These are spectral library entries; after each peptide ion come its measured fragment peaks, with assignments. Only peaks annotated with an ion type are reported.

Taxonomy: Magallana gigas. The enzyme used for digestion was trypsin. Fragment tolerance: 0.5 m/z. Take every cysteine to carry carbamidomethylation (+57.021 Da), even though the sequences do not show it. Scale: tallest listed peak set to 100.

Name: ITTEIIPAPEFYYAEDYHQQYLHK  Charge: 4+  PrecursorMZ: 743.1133
- 540.28 [4] b5-H2O
- 558.30 [12] b5
- 653.36 [6] b6-H2O
- 671.34 [19] b6
- 680.92 [9] y10++
- 711.27 [100] y16+++
- 716.35 [11] y11++
- 750.40 [9] b7-H2O
- 767.19 [75] y18+++
- 798.11 [30] y12++
- 805.51 [8] b14++
- 839.47 [6] b8
- 879.59 [25] y13++
- 953.14 [12] y14++ or y23+++
- 1066.08 [38] y16++
- 1150.29 [39] y18++
Reliability: 99%